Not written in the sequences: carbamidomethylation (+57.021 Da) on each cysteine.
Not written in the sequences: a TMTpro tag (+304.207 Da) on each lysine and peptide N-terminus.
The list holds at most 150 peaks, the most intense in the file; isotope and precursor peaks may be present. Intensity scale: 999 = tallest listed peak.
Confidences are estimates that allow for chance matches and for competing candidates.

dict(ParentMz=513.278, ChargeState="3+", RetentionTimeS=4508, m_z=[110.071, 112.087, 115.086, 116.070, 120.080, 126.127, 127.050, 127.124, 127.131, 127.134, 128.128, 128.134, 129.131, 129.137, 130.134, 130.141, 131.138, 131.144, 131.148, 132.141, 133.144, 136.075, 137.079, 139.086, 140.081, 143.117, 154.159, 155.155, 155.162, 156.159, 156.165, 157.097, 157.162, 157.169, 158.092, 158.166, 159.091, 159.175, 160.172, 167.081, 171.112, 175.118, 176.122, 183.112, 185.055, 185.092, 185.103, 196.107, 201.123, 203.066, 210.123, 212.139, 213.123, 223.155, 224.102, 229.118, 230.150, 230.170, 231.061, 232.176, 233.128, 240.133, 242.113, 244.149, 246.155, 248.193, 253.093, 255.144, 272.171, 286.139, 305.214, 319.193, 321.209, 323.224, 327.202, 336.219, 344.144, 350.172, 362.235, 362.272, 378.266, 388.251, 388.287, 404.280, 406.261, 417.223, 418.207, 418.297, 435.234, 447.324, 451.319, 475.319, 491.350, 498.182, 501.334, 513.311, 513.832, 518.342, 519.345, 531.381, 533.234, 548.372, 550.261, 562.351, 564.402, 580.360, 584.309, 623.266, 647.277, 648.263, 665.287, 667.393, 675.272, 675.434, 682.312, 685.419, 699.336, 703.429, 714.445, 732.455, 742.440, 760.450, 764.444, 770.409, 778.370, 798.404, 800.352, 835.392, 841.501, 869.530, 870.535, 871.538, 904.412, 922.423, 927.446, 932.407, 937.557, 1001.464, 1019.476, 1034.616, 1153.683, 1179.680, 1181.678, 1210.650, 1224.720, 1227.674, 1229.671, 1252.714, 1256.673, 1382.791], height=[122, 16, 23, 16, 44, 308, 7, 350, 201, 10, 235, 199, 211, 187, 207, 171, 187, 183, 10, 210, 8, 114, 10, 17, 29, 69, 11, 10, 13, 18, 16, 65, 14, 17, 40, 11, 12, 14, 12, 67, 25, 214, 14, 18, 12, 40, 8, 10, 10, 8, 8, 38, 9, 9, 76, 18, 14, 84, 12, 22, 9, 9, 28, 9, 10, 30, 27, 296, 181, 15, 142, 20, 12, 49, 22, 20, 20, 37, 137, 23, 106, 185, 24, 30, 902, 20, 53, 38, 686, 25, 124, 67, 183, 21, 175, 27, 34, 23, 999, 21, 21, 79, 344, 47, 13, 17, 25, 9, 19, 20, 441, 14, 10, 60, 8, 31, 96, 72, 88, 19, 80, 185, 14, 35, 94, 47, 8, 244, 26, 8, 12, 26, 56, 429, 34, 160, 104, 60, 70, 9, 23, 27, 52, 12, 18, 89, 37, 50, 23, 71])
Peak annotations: y1 +R = 175.118, y2 +P = 272.171, y3 +Y = 435.234, y4 +D = 550.261, y5 +D = 665.287, y6 +L = 778.370, y7 +G = 835.392, y8 +S = 922.423, y9 +P = 1019.476, b1 +T = 406.261, b2 +L = 519.345, b4 +PS = 703.429, b5 +G = 760.450, y1-NH3 = 158.092, y2-NH3 = 255.144, y3-H2O = 417.223, y4-NH3 = 533.234, y5-H2O = 647.277, y5-NH3 = 648.263, y8-H2O = 904.412, y9-H2O = 1001.464, b2-H2O = 501.334, b4-H2O = 685.419, b5-H2O = 742.440, a1 = 378.266, a2 = 491.350, a4 = 675.434, a5 = 732.455, internal-GL-CO = 143.117, internal-PS-CO = 157.097, internal-PS-H2O = 167.081, internal-GL = 171.112, internal-PS = 185.092, internal-LD-CO = 201.123, internal-DD-CO = 203.066, internal-PSG-H2O = 224.102, internal-LD = 229.118, internal-DD = 231.061, internal-PSG = 242.113, internal-GLD = 286.139, internal-LDD = 344.144, R-NH3 immonium = 112.087, Y immonium = 136.075, cleaved tag = 305.214, reporter = 126.127, reporter = 127.124, reporter = 127.131, reporter = 127.134, reporter = 128.128, reporter = 128.134, reporter = 129.131, reporter = 129.137, reporter = 130.134, reporter = 130.141, reporter = 131.138, reporter = 131.144, reporter = 131.148, reporter = 132.141, reporter = 133.144, Y immonium isotope = 137.079, y1 isotope = 176.122
Sequence: TLPSGLDDYPR
Match probability: 99%
Next best: -
Molecular formula: C62[13C]7H109N15[15N]2O22
Bonds covered: 10 of 10
Protein match: Mannosyl-oligosaccharide glucosidase (Mogs, Q80UM7)
Order not fixed by the main ion series: none

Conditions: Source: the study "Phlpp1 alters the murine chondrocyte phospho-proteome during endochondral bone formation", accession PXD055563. Sample organism: Mus musculus. Sample details: material: chondrocytes; extract: total protein (unenriched); fraction: 11. The proteins were cleaved with trypsin. The measurements were made on Orbitrap Fusion Lumos.